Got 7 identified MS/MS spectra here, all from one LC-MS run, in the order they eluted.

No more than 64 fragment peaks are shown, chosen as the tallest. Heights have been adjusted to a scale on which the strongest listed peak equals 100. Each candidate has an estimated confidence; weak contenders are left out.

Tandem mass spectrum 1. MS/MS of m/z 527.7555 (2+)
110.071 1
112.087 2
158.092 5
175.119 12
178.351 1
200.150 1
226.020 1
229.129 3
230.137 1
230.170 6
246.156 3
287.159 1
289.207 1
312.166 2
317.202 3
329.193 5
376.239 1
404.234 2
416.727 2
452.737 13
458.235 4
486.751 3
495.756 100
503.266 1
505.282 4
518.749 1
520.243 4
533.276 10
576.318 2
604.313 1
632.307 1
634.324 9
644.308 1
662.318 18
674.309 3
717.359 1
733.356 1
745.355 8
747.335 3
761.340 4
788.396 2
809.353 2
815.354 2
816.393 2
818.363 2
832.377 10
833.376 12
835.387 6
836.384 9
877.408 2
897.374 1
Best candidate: [+229.1629]-SSEEM[+15.9949]AR, 0.99
Monoisotopic mass: 1053.4964 Da; Share of listed intensity explained: 69%; Backbone bonds with an ion: 6 of 6; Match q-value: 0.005
Peak assignments:
110.071 1 none
112.087 2 imm(R-NH3)
158.092 5 y1-NH3
175.119 12 y1
178.351 1 none
200.150 1 none
226.020 1 none
229.129 3 y2-NH3
230.137 1 none
230.170 6 cleaved tag
246.156 3 y2
287.159 1 none
289.207 1 a1
312.166 2 none
317.202 3 b1
329.193 5 y3-CH4SO
376.239 1 a2
404.234 2 b2
416.727 2 none
452.737 13 none
458.235 4 y4-CH4SO
486.751 3 none
495.756 100 precursor-CH4SO(2+)
503.266 1 none
505.282 4 a3
518.749 1 precursor-H2O(2+)
520.243 4 none
533.276 10 b3
576.318 2 none
604.313 1 none
632.307 1 none
634.324 9 a4
644.308 1 b4-H2O
662.318 18 b4
674.309 3 y6-CH4SO
717.359 1 none
733.356 1 none
745.355 8 b5-CH4SO
747.335 3 none
761.340 4 none
788.396 2 none
809.353 2 b5
815.354 2 none
816.393 2 b6-CH4SO
818.363 2 none
832.377 10 none
833.376 12 none
835.387 6 none
836.384 9 none
877.408 2 none
897.374 1 none

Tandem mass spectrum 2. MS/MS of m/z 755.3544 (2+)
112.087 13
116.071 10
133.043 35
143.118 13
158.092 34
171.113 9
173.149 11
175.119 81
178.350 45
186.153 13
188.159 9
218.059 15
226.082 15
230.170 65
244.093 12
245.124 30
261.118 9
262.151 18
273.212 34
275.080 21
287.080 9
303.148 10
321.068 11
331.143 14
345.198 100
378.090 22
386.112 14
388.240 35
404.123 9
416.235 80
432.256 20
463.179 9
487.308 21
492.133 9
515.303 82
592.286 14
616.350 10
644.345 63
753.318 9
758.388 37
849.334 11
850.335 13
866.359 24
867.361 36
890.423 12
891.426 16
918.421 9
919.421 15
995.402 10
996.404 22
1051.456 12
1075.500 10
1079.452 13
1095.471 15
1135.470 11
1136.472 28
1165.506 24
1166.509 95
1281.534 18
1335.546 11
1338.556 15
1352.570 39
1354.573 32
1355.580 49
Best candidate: [+229.1629]-DAVENC[+57.0215]C[+57.0215]GISR, 0.99
Monoisotopic mass: 1508.6915 Da; Share of listed intensity explained: 62%; Backbone bonds with an ion: 10 of 10; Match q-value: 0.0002
Peak assignments:
112.087 13 imm(R-NH3)
116.071 10 none
133.043 35 imm(C(cam))
143.118 13 internal AV-CO
158.092 34 y1-NH3
171.113 9 internal AV
173.149 11 none
175.119 81 y1
178.350 45 none
186.153 13 none
188.159 9 none
218.059 15 internal C[+57.0215]G
226.082 15 internal EN-H2O
230.170 65 cleaved tag
244.093 12 internal EN
245.124 30 y2-NH3
261.118 9 none
262.151 18 y2
273.212 34 none
275.080 21 internal NC[+57.0215]
287.080 9 none
303.148 10 none
321.068 11 internal C[+57.0215]C[+57.0215]
331.143 14 internal C[+57.0215]GI
345.198 100 b1
378.090 22 internal C[+57.0215]C[+57.0215]G
386.112 14 internal ENC[+57.0215]-H2O
388.240 35 a2
404.123 9 internal ENC[+57.0215]
416.235 80 b2
432.256 20 y4
463.179 9 none
487.308 21 a3
492.133 9 internal NC[+57.0215]C[+57.0215]G
515.303 82 b3
592.286 14 y5
616.350 10 a4
644.345 63 b4
753.318 9 none
758.388 37 b5
849.334 11 y7-NH3
850.335 13 none
866.359 24 y7
867.361 36 none
890.423 12 a6
891.426 16 none
918.421 9 b6
919.421 15 none
995.402 10 y8
996.404 22 none
1051.456 12 none
1075.500 10 none
1079.452 13 none
1095.471 15 none
1135.470 11 b8
1136.472 28 none
1165.506 24 y10
1166.509 95 none
1281.534 18 none
1335.546 11 none
1338.556 15 none
1352.570 39 none
1354.573 32 none
1355.580 49 none

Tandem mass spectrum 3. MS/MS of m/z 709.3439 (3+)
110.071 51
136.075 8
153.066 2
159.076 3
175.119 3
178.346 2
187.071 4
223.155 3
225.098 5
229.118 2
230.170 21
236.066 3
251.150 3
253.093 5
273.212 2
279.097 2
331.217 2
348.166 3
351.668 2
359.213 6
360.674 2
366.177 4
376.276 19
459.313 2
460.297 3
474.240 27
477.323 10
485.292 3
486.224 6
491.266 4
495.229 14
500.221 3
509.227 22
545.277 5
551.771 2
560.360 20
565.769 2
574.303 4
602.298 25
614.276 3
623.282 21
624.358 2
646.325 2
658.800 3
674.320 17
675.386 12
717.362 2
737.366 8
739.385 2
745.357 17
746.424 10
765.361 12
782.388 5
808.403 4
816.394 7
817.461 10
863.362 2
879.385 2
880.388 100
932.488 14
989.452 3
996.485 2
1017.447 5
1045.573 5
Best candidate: [+229.1629]-EDQYDHLDAADM[+15.9949]TK[+229.1629], 0.99
Monoisotopic mass: 2125.0039 Da; Share of listed intensity explained: 81%; Backbone bonds with an ion: 13 of 13; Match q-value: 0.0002
Peak assignments:
110.071 51 imm(H)
136.075 8 imm(Y)
153.066 2 none
159.076 3 internal DA-CO
175.119 3 none
178.346 2 none
187.071 4 internal DA
223.155 3 internal HL-CO
225.098 5 internal DH-CO
229.118 2 internal LD
230.170 21 cleaved tag
236.066 3 none
251.150 3 internal HL
253.093 5 internal DH
273.212 2 none
279.097 2 internal YD
331.217 2 a1
348.166 3 none
351.668 2 none
359.213 6 b1
360.674 2 none
366.177 4 internal DHL
376.276 19 y1
459.313 2 y2-H2O
460.297 3 y2-NH3
474.240 27 b2
477.323 10 y2
485.292 3 none
486.224 6 none
491.266 4 none
495.229 14 none
500.221 3 b6-H2O(2+)
509.227 22 b6(2+)
545.277 5 none
551.771 2 none
560.360 20 y3-CH4SO
565.769 2 b7(2+)
574.303 4 a3
602.298 25 b3
614.276 3 b8-H2O(2+)
623.282 21 b8(2+)
624.358 2 y3
646.325 2 none
658.800 3 b9(2+)
674.320 17 none
675.386 12 y4-CH4SO
717.362 2 none
737.366 8 a4
739.385 2 y4
745.357 17 none
746.424 10 y5-CH4SO
765.361 12 b4
782.388 5 none
808.403 4 none
816.394 7 none
817.461 10 y6-CH4SO
863.362 2 b5-NH3
879.385 2 none
880.388 100 b5
932.488 14 y7-CH4SO
989.452 3 a6
996.485 2 y7
1017.447 5 b6
1045.573 5 y8-CH4SO

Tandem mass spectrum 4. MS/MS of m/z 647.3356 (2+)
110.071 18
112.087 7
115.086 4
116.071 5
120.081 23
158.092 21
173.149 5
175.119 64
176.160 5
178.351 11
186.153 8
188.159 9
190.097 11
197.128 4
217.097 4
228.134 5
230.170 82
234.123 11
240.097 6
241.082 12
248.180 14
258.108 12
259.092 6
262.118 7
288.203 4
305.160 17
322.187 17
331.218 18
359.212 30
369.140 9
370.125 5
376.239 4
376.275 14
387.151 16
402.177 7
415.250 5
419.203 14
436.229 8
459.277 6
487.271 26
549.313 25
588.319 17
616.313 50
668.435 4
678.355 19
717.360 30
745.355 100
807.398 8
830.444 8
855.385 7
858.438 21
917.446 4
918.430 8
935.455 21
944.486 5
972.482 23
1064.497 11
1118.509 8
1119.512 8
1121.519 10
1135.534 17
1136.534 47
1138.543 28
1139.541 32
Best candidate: [+229.1629]-EQEEINFR, 0.99
Monoisotopic mass: 1292.6564 Da; Share of listed intensity explained: 71%; Backbone bonds with an ion: 7 of 7; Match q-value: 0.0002
Peak assignments:
110.071 18 none
112.087 7 imm(R-NH3)
115.086 4 none
116.071 5 none
120.081 23 imm(F)
158.092 21 y1-NH3
173.149 5 none
175.119 64 y1
176.160 5 none
178.351 11 none
186.153 8 none
188.159 9 none
190.097 11 none
197.128 4 none
217.097 4 none
228.134 5 internal IN
230.170 82 cleaved tag
234.123 11 internal NF-CO
240.097 6 internal QE-H2O
241.082 12 internal EE-H2O
248.180 14 none
258.108 12 internal QE
259.092 6 internal EE
262.118 7 internal NF
288.203 4 none
305.160 17 y2-NH3
322.187 17 y2
331.218 18 a1
359.212 30 b1
369.140 9 internal QEE-H2O
370.125 5 none
376.239 4 none
376.275 14 none
387.151 16 internal QEE
402.177 7 none
415.250 5 none
419.203 14 y3-NH3
436.229 8 y3
459.277 6 a2
487.271 26 b2
549.313 25 y4
588.319 17 a3
616.313 50 b3
668.435 4 none
678.355 19 y5
717.360 30 a4
745.355 100 b4
807.398 8 y6
830.444 8 a5
855.385 7 none
858.438 21 b5
917.446 4 y7-H2O
918.430 8 y7-NH3
935.455 21 y7
944.486 5 a6
972.482 23 b6
1064.497 11 none
1118.509 8 none
1119.512 8 none
1121.519 10 none
1135.534 17 none
1136.534 47 none
1138.543 28 none
1139.541 32 none

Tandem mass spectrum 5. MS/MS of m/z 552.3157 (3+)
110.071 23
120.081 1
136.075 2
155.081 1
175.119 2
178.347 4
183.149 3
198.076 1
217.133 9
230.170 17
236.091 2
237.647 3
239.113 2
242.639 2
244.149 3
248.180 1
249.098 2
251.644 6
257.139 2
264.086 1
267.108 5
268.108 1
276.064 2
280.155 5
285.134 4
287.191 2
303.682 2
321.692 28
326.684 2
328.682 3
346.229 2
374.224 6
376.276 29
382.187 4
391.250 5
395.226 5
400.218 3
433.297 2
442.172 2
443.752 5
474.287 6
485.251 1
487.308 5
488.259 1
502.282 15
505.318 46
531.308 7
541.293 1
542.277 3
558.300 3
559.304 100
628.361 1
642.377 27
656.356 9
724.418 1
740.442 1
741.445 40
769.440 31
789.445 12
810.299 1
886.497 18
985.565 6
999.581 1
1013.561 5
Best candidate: [+229.1629]-GSQGPLPFHEK[+229.1629], 0.99
Monoisotopic mass: 1653.9244 Da; Share of listed intensity explained: 86%; Backbone bonds with an ion: 10 of 10; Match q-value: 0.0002
Peak assignments:
110.071 23 imm(H)
120.081 1 imm(F)
136.075 2 none
155.081 1 internal GP
175.119 2 none
178.347 4 none
183.149 3 none
198.076 1 none
217.133 9 none
230.170 17 cleaved tag
236.091 2 none
237.647 3 none
239.113 2 internal HE-CO
242.639 2 none
244.149 3 none
248.180 1 none
249.098 2 internal HE-H2O
251.644 6 none
257.139 2 internal FH-CO
264.086 1 none
267.108 5 internal HE
268.108 1 none
276.064 2 none
280.155 5 none
285.134 4 internal FH
287.191 2 b1
303.682 2 none
321.692 28 y3(2+)
326.684 2 none
328.682 3 none
346.229 2 a2
374.224 6 b2
376.276 29 y1
382.187 4 internal PFH
391.250 5 none
395.226 5 y4(2+)
400.218 3 none
433.297 2 none
442.172 2 none
443.752 5 y5(2+)
474.287 6 a3
485.251 1 b3-NH3
487.308 5 y2-H2O
488.259 1 none
502.282 15 b3
505.318 46 y2
531.308 7 a4
541.293 1 b4-H2O
542.277 3 b4-NH3
558.300 3 none
559.304 100 b4
628.361 1 a5
642.377 27 y3
656.356 9 b5
724.418 1 none
740.442 1 none
741.445 40 a6
769.440 31 b6
789.445 12 y4
810.299 1 none
886.497 18 y5
985.565 6 a8
999.581 1 y6
1013.561 5 b8

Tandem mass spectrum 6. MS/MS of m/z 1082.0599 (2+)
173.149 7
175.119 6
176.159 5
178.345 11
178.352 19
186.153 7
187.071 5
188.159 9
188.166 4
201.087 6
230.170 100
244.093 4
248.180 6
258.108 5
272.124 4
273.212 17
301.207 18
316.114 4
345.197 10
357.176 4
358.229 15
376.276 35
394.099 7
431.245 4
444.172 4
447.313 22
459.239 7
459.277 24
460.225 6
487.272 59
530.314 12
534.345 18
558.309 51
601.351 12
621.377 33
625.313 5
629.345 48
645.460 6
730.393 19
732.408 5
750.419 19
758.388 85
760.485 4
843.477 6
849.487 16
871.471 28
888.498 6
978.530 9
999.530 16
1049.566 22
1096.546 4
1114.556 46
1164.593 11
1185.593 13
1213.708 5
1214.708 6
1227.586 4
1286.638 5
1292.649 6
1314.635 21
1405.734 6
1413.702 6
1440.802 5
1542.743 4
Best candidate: [+229.1629]-AGEAAELQDAEVESSAK[+229.1629], 0.99
Monoisotopic mass: 2162.1109 Da; Share of listed intensity explained: 85%; Backbone bonds with an ion: 16 of 16; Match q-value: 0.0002
Peak assignments:
173.149 7 none
175.119 6 none
176.159 5 none
178.345 11 none
178.352 19 none
186.153 7 none
187.071 5 internal GE
188.159 9 none
188.166 4 none
201.087 6 internal EA
230.170 100 cleaved tag
244.093 4 internal QD
248.180 6 none
258.108 5 internal GEA
272.124 4 internal EAA
273.212 17 a1
301.207 18 b1
316.114 4 internal DAE
345.197 10 none
357.176 4 internal LQD
358.229 15 b2
376.276 35 y1
394.099 7 none
431.245 4 none
444.172 4 internal QDAE
447.313 22 y2
459.239 7 none
459.277 24 a3
460.225 6 none
487.272 59 b3
530.314 12 a4
534.345 18 y3
558.309 51 b4
601.351 12 a5
621.377 33 y4
625.313 5 none
629.345 48 b5
645.460 6 none
730.393 19 a6
732.408 5 y5-H2O
750.419 19 y5
758.388 85 b6
760.485 4 none
843.477 6 a7
849.487 16 y6
871.471 28 b7
888.498 6 none
978.530 9 y7
999.530 16 b8
1049.566 22 y8
1096.546 4 b9-H2O
1114.556 46 b9
1164.593 11 y9
1185.593 13 b10
1213.708 5 none
1214.708 6 none
1227.586 4 none
1286.638 5 a11
1292.649 6 y10
1314.635 21 b11
1405.734 6 y11
1413.702 6 b12
1440.802 5 none
1542.743 4 b13

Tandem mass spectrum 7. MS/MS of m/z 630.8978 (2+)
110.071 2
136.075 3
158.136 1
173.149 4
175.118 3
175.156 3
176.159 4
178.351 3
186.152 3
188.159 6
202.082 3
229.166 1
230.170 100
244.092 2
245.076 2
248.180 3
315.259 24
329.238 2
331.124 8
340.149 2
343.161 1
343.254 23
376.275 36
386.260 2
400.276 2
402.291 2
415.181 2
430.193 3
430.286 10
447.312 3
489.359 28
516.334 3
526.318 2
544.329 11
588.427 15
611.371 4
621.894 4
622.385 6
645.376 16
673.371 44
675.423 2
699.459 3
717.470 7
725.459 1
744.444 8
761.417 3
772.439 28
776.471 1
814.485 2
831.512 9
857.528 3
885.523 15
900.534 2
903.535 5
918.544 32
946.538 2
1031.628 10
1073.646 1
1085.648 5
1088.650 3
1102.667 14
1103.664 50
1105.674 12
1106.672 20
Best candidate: [+229.1629]-ISNEVLK[+229.1629], 0.99
Monoisotopic mass: 1259.7855 Da; Share of listed intensity explained: 71%; Backbone bonds with an ion: 6 of 6; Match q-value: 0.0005
Peak assignments:
110.071 2 none
136.075 3 none
158.136 1 none
173.149 4 none
175.118 3 none
175.156 3 none
176.159 4 none
178.351 3 none
186.152 3 none
188.159 6 none
202.082 3 internal SN
229.166 1 none
230.170 100 cleaved tag
244.092 2 internal NE
245.076 2 none
248.180 3 none
315.259 24 a1
329.238 2 none
331.124 8 internal SNE
340.149 2 none
343.161 1 internal NEV
343.254 23 b1
376.275 36 y1
386.260 2 none
400.276 2 none
402.291 2 a2
415.181 2 none
430.193 3 internal SNEV
430.286 10 b2
447.312 3 none
489.359 28 y2
516.334 3 a3
526.318 2 b3-H2O
544.329 11 b3
588.427 15 y3
611.371 4 none
621.894 4 precursor-H2O(2+)
622.385 6 precursor-NH3(2+)
645.376 16 a4
673.371 44 b4
675.423 2 none
699.459 3 y4-H2O
717.470 7 y4
725.459 1 none
744.444 8 a5
761.417 3 none
772.439 28 b5
776.471 1 none
814.485 2 y5-NH3
831.512 9 y5
857.528 3 a6
885.523 15 b6
900.534 2 y6-H2O
903.535 5 none
918.544 32 y6
946.538 2 none
1031.628 10 none
1073.646 1 none
1085.648 5 none
1088.650 3 none
1102.667 14 none
1103.664 50 none
1105.674 12 none
1106.672 20 none

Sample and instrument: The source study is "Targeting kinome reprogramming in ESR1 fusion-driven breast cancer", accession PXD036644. The study covers Homo sapiens and Mus musculus. Enzymatic digestion was performed using trypsin. MS instrument: LTQ Orbitrap | fragmentation: HCD.